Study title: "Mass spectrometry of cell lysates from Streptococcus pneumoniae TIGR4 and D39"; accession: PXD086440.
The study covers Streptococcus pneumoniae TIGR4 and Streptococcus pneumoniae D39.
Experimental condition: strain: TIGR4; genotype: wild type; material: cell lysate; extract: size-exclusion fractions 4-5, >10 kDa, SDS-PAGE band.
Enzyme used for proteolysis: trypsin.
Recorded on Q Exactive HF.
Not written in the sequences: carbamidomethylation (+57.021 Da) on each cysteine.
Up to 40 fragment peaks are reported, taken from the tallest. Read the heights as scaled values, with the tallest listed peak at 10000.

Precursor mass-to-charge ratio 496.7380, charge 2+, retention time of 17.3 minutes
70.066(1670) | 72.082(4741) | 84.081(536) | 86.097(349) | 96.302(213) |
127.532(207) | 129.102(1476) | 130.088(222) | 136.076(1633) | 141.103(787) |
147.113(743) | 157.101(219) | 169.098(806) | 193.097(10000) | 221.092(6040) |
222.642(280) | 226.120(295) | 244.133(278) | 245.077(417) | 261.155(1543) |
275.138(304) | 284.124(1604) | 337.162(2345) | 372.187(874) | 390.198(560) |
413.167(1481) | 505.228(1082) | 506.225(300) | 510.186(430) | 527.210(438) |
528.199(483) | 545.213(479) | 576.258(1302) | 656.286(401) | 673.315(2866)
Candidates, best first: {"GYVPADENK": "almost certain"}
PTMs: none | Formula: C43H65N11O16 | Calculated monoisotopic mass: 991.4611 Da | Matched intensity: 92% | Cleavages seen: 7 of 8 | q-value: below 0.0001 | Measured neutral mass: 991.461 Da | Residues whose order the peaks leave open: G1-Y2
Labelled peaks: a2 (193.097) | b2 (221.092) | V immonium (72.082) | y6 (673.315) | y6++ (337.162) | P immonium (70.066) | Y immonium (136.076) | int PAD (284.124) | y2 (261.155) | int PADE (413.167) | y1-H2O (129.102) | y5 (576.258) | y4 (505.228) | y3-H2O (372.187) | int PA (169.098) | int PA-CO (141.103) | y1 (147.113) | y3 (390.198) | K-NH3 immonium (84.081) | int PADEN (527.210) | int DE (245.077) | y6-NH3 (656.286) | y1-NH3 (130.088)